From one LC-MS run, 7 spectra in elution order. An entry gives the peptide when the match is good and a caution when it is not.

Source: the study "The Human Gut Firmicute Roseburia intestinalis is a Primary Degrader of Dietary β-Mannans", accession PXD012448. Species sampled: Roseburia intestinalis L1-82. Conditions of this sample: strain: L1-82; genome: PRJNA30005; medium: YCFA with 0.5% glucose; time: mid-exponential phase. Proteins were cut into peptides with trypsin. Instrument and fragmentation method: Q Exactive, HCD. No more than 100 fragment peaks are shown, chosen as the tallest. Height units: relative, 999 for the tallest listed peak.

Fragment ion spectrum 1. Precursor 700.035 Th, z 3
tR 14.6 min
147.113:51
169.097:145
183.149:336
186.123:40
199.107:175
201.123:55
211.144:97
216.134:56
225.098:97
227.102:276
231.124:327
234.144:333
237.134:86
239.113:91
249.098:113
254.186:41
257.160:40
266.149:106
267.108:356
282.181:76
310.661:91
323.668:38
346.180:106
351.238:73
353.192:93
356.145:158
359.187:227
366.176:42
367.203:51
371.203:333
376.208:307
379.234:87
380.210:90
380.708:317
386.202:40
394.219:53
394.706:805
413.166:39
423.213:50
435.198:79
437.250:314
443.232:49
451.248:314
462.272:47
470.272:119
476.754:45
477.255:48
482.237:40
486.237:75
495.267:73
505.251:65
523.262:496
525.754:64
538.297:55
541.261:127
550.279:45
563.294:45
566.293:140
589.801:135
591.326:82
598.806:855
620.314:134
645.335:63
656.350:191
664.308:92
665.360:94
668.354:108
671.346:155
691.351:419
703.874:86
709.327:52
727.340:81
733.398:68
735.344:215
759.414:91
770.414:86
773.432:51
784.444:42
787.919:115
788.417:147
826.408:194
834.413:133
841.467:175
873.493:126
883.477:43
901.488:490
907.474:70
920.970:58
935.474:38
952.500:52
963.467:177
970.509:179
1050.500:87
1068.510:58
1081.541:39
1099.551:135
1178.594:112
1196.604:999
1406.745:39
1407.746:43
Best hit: GAKHEPAPIPEEGKWVHSK at M+1 (0.99)
Assigned peaks: {"147.113": "y1", "169.097": "PA internal", "183.149": "PI-28 internal", "186.123": "GK internal", "199.107": "EP-28 internal", "211.144": "PI internal", "216.134": "y2-18", "225.098": "HS internal", "227.102": "EP internal", "234.144": "y2", "237.134": "VH internal", "239.113": "HE-28 internal", "249.098": "HE-18 internal", "257.160": "b3", "266.149": "PAP internal", "267.108": "HE internal", "282.181": "API internal", "310.661": "b6^2+", "346.180": "b7^2+", "353.192": "y3-18", "356.145": "PEE internal", "371.203": "y3", "376.208": "b4-18", "379.234": "PAPI internal", "394.219": "b4", "394.706": "b8^2+", "413.166": "PEEG internal", "423.213": "WVH internal", "435.198": "HEPA internal", "451.248": "b9^2+", "470.272": "y4", "476.754": "y8-18^2+", "477.255": "y8-18^2+ iso1", "495.267": "a5", "505.251": "b5-18", "523.262": "b5", "541.261": "PEEGK internal", "550.279": "y9^2+", "589.801": "y10-18^2+", "598.806": "y10^2+", "620.314": "b6", "656.350": "y5", "691.351": "b7", "703.874": "y12^2+", "727.340": "PEEGKW internal", "784.444": "y6", "787.919": "y14^2+", "788.417": "y14^2+ iso1", "841.467": "y7", "873.493": "a9", "883.477": "b9-18", "901.488": "b9", "920.970": "y16^2+", "952.500": "y8-18", "970.509": "y8", "1081.541": "y9-18", "1099.551": "y9", "1178.594": "y10-18", "1196.604": "y10", "1406.745": "y12", "1407.746": "y12 iso1"}

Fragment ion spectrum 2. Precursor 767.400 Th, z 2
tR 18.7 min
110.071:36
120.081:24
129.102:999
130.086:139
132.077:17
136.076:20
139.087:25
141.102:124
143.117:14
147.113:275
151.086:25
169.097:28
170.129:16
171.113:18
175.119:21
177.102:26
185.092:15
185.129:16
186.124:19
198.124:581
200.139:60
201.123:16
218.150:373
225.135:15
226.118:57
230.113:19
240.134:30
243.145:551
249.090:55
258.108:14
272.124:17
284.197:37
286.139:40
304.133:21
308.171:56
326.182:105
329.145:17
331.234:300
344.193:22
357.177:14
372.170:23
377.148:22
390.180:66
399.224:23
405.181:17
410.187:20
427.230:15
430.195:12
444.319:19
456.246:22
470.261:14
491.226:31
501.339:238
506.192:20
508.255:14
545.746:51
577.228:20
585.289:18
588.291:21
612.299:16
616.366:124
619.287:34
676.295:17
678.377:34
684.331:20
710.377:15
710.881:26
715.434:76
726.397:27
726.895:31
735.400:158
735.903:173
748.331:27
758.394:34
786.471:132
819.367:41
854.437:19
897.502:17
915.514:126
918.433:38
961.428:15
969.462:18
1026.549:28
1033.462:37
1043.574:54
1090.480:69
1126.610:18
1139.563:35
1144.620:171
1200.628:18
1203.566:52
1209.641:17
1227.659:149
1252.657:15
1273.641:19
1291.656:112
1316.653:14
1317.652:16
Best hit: (cam)-GKM(ox)TQEAVDGILAK (0.70); GK(cam)M(ox)TQEAVDGILAK (0.15)
The fragments leave the site open.
Assigned peaks, taking the likeliest candidate: {"129.102": "y1-18", "130.086": "y1-17", "143.117": "AV-28 internal", "147.113": "y1", "171.113": "AV internal", "185.129": "LA internal", "200.139": "y2-18", "201.123": "y2-17", "218.150": "y2", "225.135": "b2-18", "226.118": "b2-17", "230.113": "TQ internal", "243.145": "b2", "249.090": "M(ox)T internal", "258.108": "QE internal", "272.124": "VDG internal", "284.197": "GIL internal", "286.139": "AVD internal", "326.182": "b3-64", "329.145": "QEA internal", "331.234": "y3", "372.170": "b3-18", "377.148": "M(ox)TQ internal", "390.180": "b3", "399.224": "DGIL internal", "410.187": "b7^2+", "427.230": "b4-64", "430.195": "TQEA internal", "444.319": "y4", "491.226": "b4", "501.339": "y5", "506.192": "M(ox)TQE internal", "545.746": "b10^2+", "616.366": "y6", "619.287": "b5", "678.377": "y13-64^2+", "684.331": "b6-64", "710.377": "y13^2+", "710.881": "y13^2+ iso1", "715.434": "y7", "735.400": "parent-64^2+", "735.903": "parent-64^2+ iso1", "748.331": "b6", "758.394": "parent-18^2+", "786.471": "y8", "819.367": "b7", "854.437": "b8-64", "897.502": "y9-18", "915.514": "y9", "918.433": "b8", "969.462": "b9-64", "1026.549": "y10-17", "1033.462": "b9", "1043.574": "y10", "1090.480": "b10", "1126.610": "y11-18", "1139.563": "b11-64", "1144.620": "y11", "1203.566": "b11", "1227.659": "y12-64", "1252.657": "b12-64", "1273.641": "y12-18", "1291.656": "y12", "1316.653": "b12", "1317.652": "b12 iso1"}

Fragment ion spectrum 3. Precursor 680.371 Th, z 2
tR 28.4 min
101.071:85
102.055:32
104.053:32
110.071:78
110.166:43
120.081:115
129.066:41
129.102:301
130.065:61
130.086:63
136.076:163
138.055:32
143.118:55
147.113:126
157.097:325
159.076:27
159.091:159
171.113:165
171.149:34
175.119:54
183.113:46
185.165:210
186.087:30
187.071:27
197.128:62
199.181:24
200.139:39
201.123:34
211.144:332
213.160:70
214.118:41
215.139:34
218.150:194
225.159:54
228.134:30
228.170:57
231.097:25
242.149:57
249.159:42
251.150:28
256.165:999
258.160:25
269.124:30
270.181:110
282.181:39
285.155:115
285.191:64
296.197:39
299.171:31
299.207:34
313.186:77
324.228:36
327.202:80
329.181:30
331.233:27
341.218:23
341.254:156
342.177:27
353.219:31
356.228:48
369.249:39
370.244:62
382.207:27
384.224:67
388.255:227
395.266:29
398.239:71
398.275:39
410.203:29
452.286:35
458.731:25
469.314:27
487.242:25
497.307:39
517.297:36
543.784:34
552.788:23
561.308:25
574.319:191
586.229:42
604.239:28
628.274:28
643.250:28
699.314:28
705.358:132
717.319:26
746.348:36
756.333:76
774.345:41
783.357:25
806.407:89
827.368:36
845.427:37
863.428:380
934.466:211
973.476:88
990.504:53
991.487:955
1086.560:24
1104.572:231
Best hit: VGVIGAGTMGQ(deam)GIAK (0.99)
Assigned peaks: {"101.071": "GA-28 internal", "104.053": "Imm-M", "129.066": "GA internal", "129.102": "a2", "130.086": "y1-17", "143.118": "IG-28 internal", "147.113": "y1", "157.097": "b2", "159.076": "GT internal", "171.113": "IG internal", "185.165": "VI-28 internal", "186.087": "GAG internal", "187.071": "GQ(deam) internal", "200.139": "y2-18", "201.123": "y2-17", "213.160": "VI internal", "218.150": "y2", "228.170": "a3", "242.149": "IGA internal", "256.165": "b3", "270.181": "GVI internal", "299.171": "IGAG internal", "327.202": "GVIG internal", "331.233": "y3", "341.218": "VIGA internal", "341.254": "a4", "369.249": "b4", "370.244": "y4-18", "388.255": "y4", "458.731": "y10-18^2+", "469.314": "a6", "487.242": "y11-18^2+", "497.307": "b6", "517.297": "y5", "543.784": "y12-18^2+", "552.788": "y12^2+", "574.319": "y6", "705.358": "y7", "806.407": "y8", "863.428": "y9", "934.466": "y10", "973.476": "y11-18", "991.487": "y11", "1086.560": "y12-18", "1104.572": "y12"}

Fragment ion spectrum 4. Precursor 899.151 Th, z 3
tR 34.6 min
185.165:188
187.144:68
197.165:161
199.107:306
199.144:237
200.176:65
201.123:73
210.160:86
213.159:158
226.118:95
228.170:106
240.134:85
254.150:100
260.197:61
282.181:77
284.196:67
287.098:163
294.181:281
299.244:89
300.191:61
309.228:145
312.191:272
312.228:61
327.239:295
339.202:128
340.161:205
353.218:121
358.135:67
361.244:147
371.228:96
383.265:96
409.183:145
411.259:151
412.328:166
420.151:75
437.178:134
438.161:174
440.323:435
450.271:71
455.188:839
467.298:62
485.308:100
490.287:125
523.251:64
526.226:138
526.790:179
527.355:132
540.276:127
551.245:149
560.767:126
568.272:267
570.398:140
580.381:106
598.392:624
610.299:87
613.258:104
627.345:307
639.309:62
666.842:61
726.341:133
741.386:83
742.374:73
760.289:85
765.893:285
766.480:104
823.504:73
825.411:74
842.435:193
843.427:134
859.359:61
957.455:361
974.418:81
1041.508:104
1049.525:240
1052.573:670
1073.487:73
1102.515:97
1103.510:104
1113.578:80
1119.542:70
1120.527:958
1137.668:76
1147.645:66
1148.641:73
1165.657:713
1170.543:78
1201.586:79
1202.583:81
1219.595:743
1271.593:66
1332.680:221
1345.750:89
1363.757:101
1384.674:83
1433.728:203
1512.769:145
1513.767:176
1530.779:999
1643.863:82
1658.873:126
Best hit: KVVISAPAGNDLPTIVYN(deam)TNHETLK (0.75); KVVISAPAGNDLPTIVYNTN(deam)HETLK (0.20)
The fragments leave the site open.
Assigned peaks, taking the likeliest candidate: {"185.165": "VI-28 internal", "199.107": "PT internal", "199.144": "VV internal", "200.176": "a2", "201.123": "IS internal", "210.160": "b2-18", "213.159": "VI internal", "226.118": "PAG internal", "228.170": "b2", "240.134": "APA internal", "260.197": "y2", "282.181": "VIS-18 internal", "287.098": "GND internal", "294.181": "LPT-18 internal", "299.244": "a3", "300.191": "VIS internal", "309.228": "b3-18", "312.191": "LPT internal", "312.228": "VVI internal", "327.239": "b3", "340.161": "PAGN internal", "358.135": "AGND internal", "361.244": "y3", "371.228": "VISA internal", "411.259": "PTIV internal", "412.328": "a4", "440.323": "b4", "455.188": "PAGND internal", "490.287": "y4", "526.790": "b11^2+", "527.355": "b5", "560.767": "y9^2+", "568.272": "PAGNDL internal", "570.398": "a6", "580.381": "b6-18", "598.392": "b6", "610.299": "y10^2+", "627.345": "y5", "666.842": "y11^2+", "741.386": "y6", "765.893": "y13^2+", "766.480": "b8", "823.504": "b9", "825.411": "y7-17", "842.435": "y7", "957.455": "y8", "1049.525": "y19^2+", "1052.573": "b11", "1102.515": "y9-18", "1103.510": "y9-17", "1120.527": "y9", "1137.668": "a12", "1147.645": "b12-18", "1148.641": "b12-18 iso1", "1165.657": "b12", "1201.586": "y10-18", "1202.583": "y10-18 iso1", "1219.595": "y10", "1332.680": "y11", "1345.750": "b14-18", "1363.757": "b14", "1433.728": "y12", "1512.769": "y13-18", "1513.767": "y13-18 iso1", "1530.779": "y13", "1643.863": "y14"}

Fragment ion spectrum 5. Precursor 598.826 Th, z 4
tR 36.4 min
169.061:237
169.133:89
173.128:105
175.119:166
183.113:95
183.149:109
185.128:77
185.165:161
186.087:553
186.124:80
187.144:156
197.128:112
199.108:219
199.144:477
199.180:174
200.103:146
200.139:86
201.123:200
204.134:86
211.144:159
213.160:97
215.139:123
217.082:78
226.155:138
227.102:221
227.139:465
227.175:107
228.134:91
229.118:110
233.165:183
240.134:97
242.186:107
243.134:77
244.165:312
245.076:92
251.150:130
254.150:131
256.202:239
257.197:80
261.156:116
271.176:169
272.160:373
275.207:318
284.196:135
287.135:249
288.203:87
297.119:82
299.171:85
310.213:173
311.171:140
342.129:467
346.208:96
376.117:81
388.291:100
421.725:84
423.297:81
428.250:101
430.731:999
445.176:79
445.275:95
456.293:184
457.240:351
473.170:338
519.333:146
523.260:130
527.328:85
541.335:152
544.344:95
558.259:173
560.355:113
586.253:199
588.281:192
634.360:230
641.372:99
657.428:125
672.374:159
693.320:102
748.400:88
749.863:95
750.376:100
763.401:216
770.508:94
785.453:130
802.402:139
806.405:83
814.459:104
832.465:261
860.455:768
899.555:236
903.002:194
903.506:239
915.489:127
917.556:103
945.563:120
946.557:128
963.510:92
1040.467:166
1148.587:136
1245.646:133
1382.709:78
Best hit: (cam)-LTGQMPLVLHGGTGIPEDMIKK (0.70)
Assigned peaks: {"244.165": "a2", "254.150": "b2-18", "257.197": "y2-18", "272.160": "b2", "275.207": "y2", "287.135": "TGQ internal", "310.213": "PLV internal", "311.171": "b3-18", "342.129": "PED internal", "376.117": "EDM internal", "388.291": "y3", "421.725": "y7-18^2+", "423.297": "PLVL internal", "430.731": "y7^2+", "457.240": "b4", "473.170": "PEDM internal", "519.333": "y4", "560.355": "PLVLH internal", "586.253": "PEDMI internal", "588.281": "b5", "634.360": "y5", "748.400": "y14^2+", "763.401": "y6", "860.455": "y7", "903.002": "y17^2+", "903.506": "y17^2+ iso1", "1245.646": "y12", "1382.709": "y13"}

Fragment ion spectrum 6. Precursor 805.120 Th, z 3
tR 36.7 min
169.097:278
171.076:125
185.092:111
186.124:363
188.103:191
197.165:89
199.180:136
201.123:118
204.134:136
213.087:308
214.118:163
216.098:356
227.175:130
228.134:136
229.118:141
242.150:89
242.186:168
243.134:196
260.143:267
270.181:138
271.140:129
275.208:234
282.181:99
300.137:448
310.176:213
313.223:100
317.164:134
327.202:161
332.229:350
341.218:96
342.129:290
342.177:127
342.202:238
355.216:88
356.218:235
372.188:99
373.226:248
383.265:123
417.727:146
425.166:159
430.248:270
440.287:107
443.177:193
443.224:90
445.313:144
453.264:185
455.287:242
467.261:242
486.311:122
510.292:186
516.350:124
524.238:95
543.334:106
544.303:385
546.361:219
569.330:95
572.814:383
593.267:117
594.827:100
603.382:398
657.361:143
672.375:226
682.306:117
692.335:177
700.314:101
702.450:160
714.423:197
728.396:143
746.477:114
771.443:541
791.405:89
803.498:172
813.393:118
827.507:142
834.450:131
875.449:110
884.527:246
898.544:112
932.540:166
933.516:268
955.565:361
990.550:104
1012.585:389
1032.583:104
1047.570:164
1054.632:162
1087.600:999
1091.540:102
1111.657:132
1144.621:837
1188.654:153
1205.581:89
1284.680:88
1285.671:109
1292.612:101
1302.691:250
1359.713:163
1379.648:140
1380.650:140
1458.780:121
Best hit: no peptide assigned

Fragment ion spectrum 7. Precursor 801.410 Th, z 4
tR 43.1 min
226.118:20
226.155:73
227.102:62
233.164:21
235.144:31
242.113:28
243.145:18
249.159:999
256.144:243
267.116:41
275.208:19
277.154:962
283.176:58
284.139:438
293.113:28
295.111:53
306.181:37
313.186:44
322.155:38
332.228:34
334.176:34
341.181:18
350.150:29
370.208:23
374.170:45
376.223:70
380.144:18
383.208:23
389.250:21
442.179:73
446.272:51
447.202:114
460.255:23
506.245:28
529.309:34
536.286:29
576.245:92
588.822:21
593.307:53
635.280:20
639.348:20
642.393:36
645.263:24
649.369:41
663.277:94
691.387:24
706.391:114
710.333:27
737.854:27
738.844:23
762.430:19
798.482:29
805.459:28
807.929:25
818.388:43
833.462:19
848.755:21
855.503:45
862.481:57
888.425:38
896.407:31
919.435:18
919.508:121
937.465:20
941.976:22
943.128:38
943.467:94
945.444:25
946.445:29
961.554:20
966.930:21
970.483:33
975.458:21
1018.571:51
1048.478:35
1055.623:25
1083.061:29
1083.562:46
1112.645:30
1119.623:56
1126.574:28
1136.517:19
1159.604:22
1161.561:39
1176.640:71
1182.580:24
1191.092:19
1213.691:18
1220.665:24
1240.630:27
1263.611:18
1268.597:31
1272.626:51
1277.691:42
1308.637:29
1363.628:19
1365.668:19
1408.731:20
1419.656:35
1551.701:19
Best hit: LYVPWYESPKPEFTGMTGTVNVLM(ox)NK(cam)K (0.65); LYVPWYESPKPEFTGMTGTVNVLM(ox)NKK(cam) (0.05)
The fragments leave the site open.
Assigned peaks, taking the likeliest candidate: {"226.155": "PK internal", "227.102": "PE internal", "249.159": "a2", "256.144": "PW-28 internal", "277.154": "b2", "284.139": "PW internal", "293.113": "YE internal", "313.186": "SPK internal", "322.155": "WY-28 internal", "332.228": "y2", "350.150": "WY internal", "374.170": "PEF internal", "376.223": "b3", "380.144": "YES internal", "383.208": "VPW internal", "446.272": "y3", "447.202": "PWY internal", "460.255": "y7^2+", "529.309": "y4-64", "576.245": "PWYE internal", "588.822": "y10^2+", "593.307": "y4", "639.348": "y11^2+", "642.393": "y5-64", "663.277": "PWYES internal", "706.391": "y5", "805.459": "y6", "848.755": "y22^3+", "855.503": "y7-64", "919.508": "y7", "943.128": "y24^3+", "943.467": "y24^3+ iso1", "970.483": "y17^2+", "1018.571": "y8", "1055.623": "y9-64", "1083.061": "y19^2+", "1083.562": "y19^2+ iso1", "1112.645": "y10-64", "1119.623": "y9", "1126.574": "y20^2+", "1159.604": "y10-17", "1176.640": "y10", "1182.580": "y21-17^2+", "1191.092": "y21^2+", "1213.691": "y11-64", "1240.630": "y22-64^2+", "1263.611": "y22-18^2+", "1272.626": "y22^2+", "1277.691": "y11", "1365.668": "y23^2+", "1408.731": "y12"}